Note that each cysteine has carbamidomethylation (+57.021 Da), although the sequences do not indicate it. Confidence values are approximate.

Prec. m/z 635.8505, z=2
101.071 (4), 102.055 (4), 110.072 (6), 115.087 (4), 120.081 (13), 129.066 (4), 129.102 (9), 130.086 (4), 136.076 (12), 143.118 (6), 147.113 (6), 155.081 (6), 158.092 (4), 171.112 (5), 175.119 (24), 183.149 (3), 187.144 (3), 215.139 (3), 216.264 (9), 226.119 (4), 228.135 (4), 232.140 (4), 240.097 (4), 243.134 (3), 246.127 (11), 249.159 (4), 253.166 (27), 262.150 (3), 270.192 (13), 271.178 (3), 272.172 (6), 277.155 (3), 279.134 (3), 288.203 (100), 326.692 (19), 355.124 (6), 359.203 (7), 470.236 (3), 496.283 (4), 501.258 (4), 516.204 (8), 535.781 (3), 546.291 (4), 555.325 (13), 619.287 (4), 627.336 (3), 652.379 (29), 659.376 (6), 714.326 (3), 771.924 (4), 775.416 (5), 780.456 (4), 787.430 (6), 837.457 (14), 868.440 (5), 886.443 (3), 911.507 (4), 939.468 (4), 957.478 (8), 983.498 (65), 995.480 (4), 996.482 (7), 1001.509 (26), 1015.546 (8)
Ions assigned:
* 101.071 = Q immonium
* 102.055 = E immonium
* 158.092 = y1-NH3+
* 175.119 = y1+
* 253.166 = b2-NH3+
* 270.192 = b2+
* 271.178 = y2-NH3+
* 288.203 = y2+
* 496.283 = b4+
* 501.258 = y8++
* 775.416 = y6+
* 886.443 = y7-H2O+
* 983.498 = b8+
* 1001.509 = y8+
Call: LRPEMLQDLR (favoured, 75%)
Measured neutral mass: 1269.686 Da

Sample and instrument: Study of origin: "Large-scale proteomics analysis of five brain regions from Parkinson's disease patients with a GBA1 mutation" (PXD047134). The sample was sourced from Homo sapiens. Tissue lysed in 5% SDS, S-Trap digestion with trypsin, nanoUPLC C18 (T3 HSS) 150 min gradient, Q Exactive HFX, data-dependent acquisition Top20. Sample conditions: material: brain tissue; clinical group: idiopathic Parkinson's disease. Proteolysis was carried out with trypsin. Fragmentation method: HCD.